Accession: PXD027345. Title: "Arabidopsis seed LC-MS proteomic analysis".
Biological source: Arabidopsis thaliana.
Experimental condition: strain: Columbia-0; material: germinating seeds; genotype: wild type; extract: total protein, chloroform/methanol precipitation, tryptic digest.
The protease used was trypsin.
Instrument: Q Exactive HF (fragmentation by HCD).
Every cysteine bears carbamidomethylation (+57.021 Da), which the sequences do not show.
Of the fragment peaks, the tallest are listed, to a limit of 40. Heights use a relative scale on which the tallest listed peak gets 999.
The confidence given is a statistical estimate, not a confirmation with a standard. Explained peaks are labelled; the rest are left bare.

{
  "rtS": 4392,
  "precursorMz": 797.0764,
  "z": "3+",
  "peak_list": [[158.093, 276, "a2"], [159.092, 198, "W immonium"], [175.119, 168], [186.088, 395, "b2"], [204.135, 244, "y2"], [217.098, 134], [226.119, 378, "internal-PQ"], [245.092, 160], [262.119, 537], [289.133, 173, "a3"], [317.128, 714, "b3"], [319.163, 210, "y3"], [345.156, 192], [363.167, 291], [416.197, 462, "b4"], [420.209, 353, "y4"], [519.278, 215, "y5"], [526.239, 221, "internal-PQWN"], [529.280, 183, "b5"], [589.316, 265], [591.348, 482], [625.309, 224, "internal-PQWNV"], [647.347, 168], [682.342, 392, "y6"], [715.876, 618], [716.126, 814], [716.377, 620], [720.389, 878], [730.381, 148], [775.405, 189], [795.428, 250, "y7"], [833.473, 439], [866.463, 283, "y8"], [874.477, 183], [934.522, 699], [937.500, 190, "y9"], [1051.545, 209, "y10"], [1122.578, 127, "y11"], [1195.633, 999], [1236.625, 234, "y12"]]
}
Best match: NAMVLPQWNVNANAALYVTN[Deamidated]GK, probability 99%
PTMs: deamidation on N20 | Theoretical neutral mass: 2388.1896 Da | Error: +7.4 ppm | Cleavages seen: 15 of 21 | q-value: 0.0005 | Species: Arabidopsis thaliana | Measured neutral mass: 2388.207 Da | Order not fixed by the main ion series: N1-A2, P6-V10, G21-K22